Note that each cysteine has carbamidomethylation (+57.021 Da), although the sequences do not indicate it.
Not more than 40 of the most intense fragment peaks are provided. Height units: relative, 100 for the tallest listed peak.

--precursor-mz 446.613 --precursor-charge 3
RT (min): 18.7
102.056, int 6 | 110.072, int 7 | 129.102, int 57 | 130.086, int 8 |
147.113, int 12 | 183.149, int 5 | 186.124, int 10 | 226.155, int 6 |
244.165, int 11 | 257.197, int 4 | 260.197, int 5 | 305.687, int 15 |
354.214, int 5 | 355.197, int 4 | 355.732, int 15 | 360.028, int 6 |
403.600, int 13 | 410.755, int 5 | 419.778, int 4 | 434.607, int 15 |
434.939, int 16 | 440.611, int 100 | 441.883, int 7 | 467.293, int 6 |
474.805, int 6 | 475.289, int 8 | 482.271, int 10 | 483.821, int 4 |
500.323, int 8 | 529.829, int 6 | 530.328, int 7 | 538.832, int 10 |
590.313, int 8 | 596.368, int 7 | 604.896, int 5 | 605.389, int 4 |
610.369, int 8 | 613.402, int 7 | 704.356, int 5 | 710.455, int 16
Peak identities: 147.113 = y1 +K, 244.165 = y2 +P, 500.323 = y4 +KQ, 613.402 = y5 +L, 710.455 = y6 +P, 355.732 = y6^2, 419.778 = y7^2 +K, 483.821 = y8^2 +K, 604.896 = y11^2 +GGK, 403.600 = y11^3, 596.368 = b11^2, 129.102 = y1-H2O, 130.086 = y1-NH3, 226.155 = y2-H2O, 355.197 = y3-NH3, 482.271 = b5-H2O, 610.369 = b6-H2O, 305.687 = b6-H2O^2, 354.214 = b7-H2O^2, 410.755 = b8-H2O^2, 474.805 = b9-H2O^2, 475.289 = b9-NH3^2, 538.832 = b10-H2O^2, 102.056 = a1, 440.611 = parent-H2O^3, 186.124 = internal GK, 257.197 = internal KK
Assignment: EGGKKKPLKQPK, secure, 99%
Intensity explained: 79% | Neutral mass: 1336.817 Da | Residues the ladder does not order: G2-K4, K9-Q10

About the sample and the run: Derived from Homo sapiens. HLA class I complexes immunoaffinity purified from cells, peptides eluted; some samples SILAC labelled or SCX fractionated; LC-MS/MS on Q Exactive. Sample details: strain: HCC1937; material: cells; extract: HLA class I bound peptides (immunoprecipitation); method: Q Exactive. Fragmentation = HCD.